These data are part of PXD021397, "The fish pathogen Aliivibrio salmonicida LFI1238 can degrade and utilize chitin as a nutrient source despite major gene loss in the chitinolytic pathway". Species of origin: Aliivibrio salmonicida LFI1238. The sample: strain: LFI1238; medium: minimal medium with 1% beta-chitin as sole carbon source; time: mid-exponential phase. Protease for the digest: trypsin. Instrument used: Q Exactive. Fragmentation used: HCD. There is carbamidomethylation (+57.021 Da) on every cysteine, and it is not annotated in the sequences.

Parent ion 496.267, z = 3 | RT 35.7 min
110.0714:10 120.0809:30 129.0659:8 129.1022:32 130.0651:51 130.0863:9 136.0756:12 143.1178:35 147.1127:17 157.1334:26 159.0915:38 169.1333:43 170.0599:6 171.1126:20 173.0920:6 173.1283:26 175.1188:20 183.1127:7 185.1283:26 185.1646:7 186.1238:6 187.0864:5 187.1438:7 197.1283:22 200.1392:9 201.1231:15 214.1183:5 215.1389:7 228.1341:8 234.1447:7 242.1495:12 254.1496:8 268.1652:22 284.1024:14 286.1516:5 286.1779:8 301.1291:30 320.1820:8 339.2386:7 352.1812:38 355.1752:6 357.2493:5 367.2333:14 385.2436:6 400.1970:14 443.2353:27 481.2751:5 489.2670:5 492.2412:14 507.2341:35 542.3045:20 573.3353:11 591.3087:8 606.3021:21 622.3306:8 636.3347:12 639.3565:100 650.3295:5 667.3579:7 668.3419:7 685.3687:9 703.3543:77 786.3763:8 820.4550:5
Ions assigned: a(2) (157.13), immonium W (159.09), y(1) (175.12), b(2) (185.13), b(3)-H2O (268.17), b(3) (286.18), y(6)-CH4SO 2+ (320.18), y(6) 2+ (352.18), a(4) (357.25), b(4)-H2O (367.23), b(4) (385.24), VWN internal (400.20), y(4)-CH4SO (443.24), y(4) (507.23), y(5)-CH4SO (542.30), y(5) (606.30), y(6)-CH4SO (639.36), b(6)-H2O (667.36), b(6)-NH3 (668.34), b(6) (685.37), y(6) (703.35)
Top candidate: IATVWNVPVAM[Oxidation]NR
P(correct): 99%
Modifications: oxidation on M11
Molecular formula: C66H107N19O18S
Calculated monoisotopic mass: 1485.7762 Da
Share of listed intensity explained: 48%
Backbone bonds with an ion: 8 of 12
From protein: Methylglyoxal synthase (mgsA, B6EI79)
Location: 108-120
Measured neutral mass: 1485.779 Da
Order taken from the database: I1-A2, W5-N6, A10-N12